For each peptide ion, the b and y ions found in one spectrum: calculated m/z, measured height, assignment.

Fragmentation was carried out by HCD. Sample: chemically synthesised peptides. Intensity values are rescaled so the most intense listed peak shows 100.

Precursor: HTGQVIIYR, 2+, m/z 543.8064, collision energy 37
175.119 [100] [y1]
239.114 [40] [b2]
338.182 [10] [y2]
451.266 [10] [y3]
523.262 [6] [b5]
564.350 [17] [y4]
663.419 [14] [y5]
791.477 [6] [y6]
848.499 [98] [y7]
949.547 [84] [y8]

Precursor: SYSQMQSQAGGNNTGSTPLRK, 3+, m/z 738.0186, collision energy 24
147.113 [4] [y1]
251.103 [35] [b2]
338.135 [10] [b3]
466.193 [9] [b4]
513.351 [9] [y4]
544.296 [3] [y10^2]
597.234 [10] [b5]
601.318 [18] [y12^2]
614.398 [3] [y5]
636.836 [16] [y13^2]
700.866 [7] [y14^2]
744.382 [52] [y15^2]
758.452 [9] [y7]
808.411 [43] [y16^2]
873.931 [67] [y17^2]
937.961 [27] [y18^2]
981.477 [100] [y19^2]

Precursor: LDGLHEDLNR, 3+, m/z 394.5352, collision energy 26
175.119 [9] [y1]
229.118 [5] [b2]
286.140 [1] [b3]
289.162 [2] [y2]
392.191 [48] [y6^2]
402.246 [7] [y3]
447.222 [3] [b8^2]
448.733 [4] [y7^2]
477.244 [44] [y8^2]
517.273 [11] [y4]
534.757 [100] [y9^2]
646.315 [21] [y5]
783.374 [10] [y6]

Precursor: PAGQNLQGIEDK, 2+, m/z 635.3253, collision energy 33
147.113 [47] [y1]
169.097 [86] [b2]
226.119 [53] [b3]
262.140 [78] [y2]
354.177 [41] [b4]
391.182 [45] [y3]
468.220 [16] [b5]
504.266 [14] [y4]
561.288 [89] [y5]
581.304 [24] [b6]
586.799 [8] [y11^2]
689.346 [46] [y6]
709.363 [18] [b7]
766.384 [12] [b8]
802.430 [35] [y7]
879.468 [11] [b9]
916.473 [61] [y8]
1008.511 [10] [b10]
1044.532 [12] [y9]
1101.553 [100] [y10]
1123.538 [6] [b11]
1172.591 [76] [y11]

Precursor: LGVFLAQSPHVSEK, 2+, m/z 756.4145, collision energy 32
147.113 [15] [y1]
171.113 [15] [b2]
270.181 [61] [b3]
276.155 [6] [y2]
363.187 [40] [y3]
392.203 [1] [y7^2]
417.250 [29] [b4]
456.233 [3] [y8^2]
462.256 [15] [y4]
491.751 [7] [y9^2]
530.334 [6] [b5]
548.293 [7] [y10^2]
575.324 [2] [b11^2]
599.315 [19] [y5]
601.371 [5] [b6]
621.828 [14] [y11^2]
671.362 [2] [y12^2]
696.367 [65] [y6]
699.872 [2] [y13^2]
729.429 [3] [b7]
783.400 [46] [y7]
816.461 [2] [b8]
911.458 [30] [y8]
982.495 [100] [y9]
1050.573 [4] [b10]
1095.579 [47] [y10]
1149.641 [3] [b11]
1236.674 [2] [b12]
1242.648 [27] [y11]
1365.716 [1] [b13]
1398.738 [2] [y13]

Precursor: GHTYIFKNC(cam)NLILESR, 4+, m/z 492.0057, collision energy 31
175.119 [10] [y1]
195.088 [22] [b2]
262.151 [31] [y2]
296.135 [10] [b3]
391.194 [28] [y3]
459.199 [15] [b4]
502.763 [6] [y8^2]
504.278 [100] [y4]
572.283 [14] [b5]
617.362 [28] [y5]
618.285 [10] [b10^2]
623.832 [2] [y10^2]
674.827 [7] [b11^2]
719.351 [10] [b6]

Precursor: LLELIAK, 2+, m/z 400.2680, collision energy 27
147.113 [7] [y1]
218.150 [24] [y2]
227.175 [24] [b2]
331.234 [13] [y3]
343.726 [2] [y6^2]
356.218 [21] [b3]
444.318 [16] [y4]
469.302 [4] [b4]
573.361 [100] [y5]
686.445 [59] [y6]

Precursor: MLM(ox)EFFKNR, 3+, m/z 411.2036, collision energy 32
175.119 [39] [y1]
209.132 [3] [y3^2]
245.132 [6] [b2]
282.666 [9] [y4^2]
289.162 [48] [y2]
356.200 [27] [y5^2]
392.167 [4] [b3]
417.257 [69] [y3]
420.722 [16] [y6^2]
494.239 [55] [y7^2]
550.781 [26] [y8^2]
564.325 [100] [y4]
711.394 [98] [y5]
840.436 [100] [y6]
987.472 [5] [y7]

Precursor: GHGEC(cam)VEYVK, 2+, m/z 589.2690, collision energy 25
147.113 [22] [y1]
195.088 [75] [b2]
246.181 [7] [y2]
252.109 [5] [b3]
409.245 [13] [y3]
560.758 [21] [y9^2]
769.293 [7] [b7]
797.386 [5] [y6]
926.429 [6] [y7]
932.357 [18] [b8]
983.450 [100] [y8]
1031.425 [19] [b9]

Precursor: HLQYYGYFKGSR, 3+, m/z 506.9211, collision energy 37
175.119 [28] [y1]
224.137 [7] [y4^2]
251.150 [65] [b2]
262.151 [5] [y2]
271.640 [1] [b4^2]
297.672 [10] [y5^2]
319.172 [100] [y3]
353.171 [1] [b5^2]
379.203 [42] [y6^2]
379.209 [42] [b3]
381.682 [1] [b6^2]
407.714 [11] [y7^2]
447.267 [95] [y4]
489.246 [10] [y8^2]
542.272 [55] [b4]
570.777 [5] [y9^2]
594.336 [98] [y5]
634.807 [1] [y10^2]
691.349 [1] [y11^2]
705.336 [6] [b5]
757.399 [26] [y6]
762.357 [32] [b6]
814.421 [79] [y7]
925.420 [8] [b7]
977.484 [44] [y8]
1140.547 [25] [y9]
1268.606 [1] [y10]

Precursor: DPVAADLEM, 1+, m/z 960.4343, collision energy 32
213.087 [33] [b2]
279.101 [5] [y2]
312.155 [100] [b3]
383.193 [97] [b4]
454.230 [54] [b5]
569.257 [56] [b6]
682.341 [25] [b7]

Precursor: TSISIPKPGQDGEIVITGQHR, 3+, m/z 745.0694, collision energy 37
175.119 [46] [y1]
189.087 [46] [b2]
299.656 [5] [y5^2]
302.171 [9] [b3]
312.178 [8] [y2]
356.198 [9] [y6^2]
389.203 [20] [b4]
405.733 [3] [y7^2]
440.236 [7] [y3]
497.258 [40] [y4]
502.287 [3] [b5]
598.306 [93] [y5]
705.360 [5] [y13^2]
711.390 [100] [y6]
753.887 [56] [y14^2]
810.458 [78] [y7]
817.934 [10] [y15^2]
818.451 [13] [b16^2]
866.460 [25] [y16^2]
923.003 [5] [y17^2]
923.542 [34] [y8]
966.518 [5] [y18^2]
1023.061 [3] [y19^2]
1109.606 [27] [y10]
1124.595 [4] [b11]
1181.616 [3] [b12]
1224.633 [15] [y11]
1310.659 [14] [b13]
1409.713 [7] [y13]
1423.743 [3] [b14]
1506.766 [31] [y14]

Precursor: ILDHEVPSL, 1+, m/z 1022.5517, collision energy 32
316.187 [4] [y3]
342.202 [2] [b3]
415.255 [2] [y4]
479.261 [20] [b4]
608.304 [100] [b5]
681.357 [2] [y6]
707.372 [61] [b6]
796.384 [1] [y7]
804.425 [2] [b7]

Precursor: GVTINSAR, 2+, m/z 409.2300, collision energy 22
157.097 [30] [b2]
175.119 [2] [y1]
246.156 [1] [y2]
258.145 [15] [b3]
280.661 [3] [y5^2]
331.185 [30] [y6^2]
333.188 [10] [y3]
371.229 [1] [b4]
447.231 [83] [y4]
560.315 [34] [y5]
643.341 [1] [b7]
661.363 [100] [y6]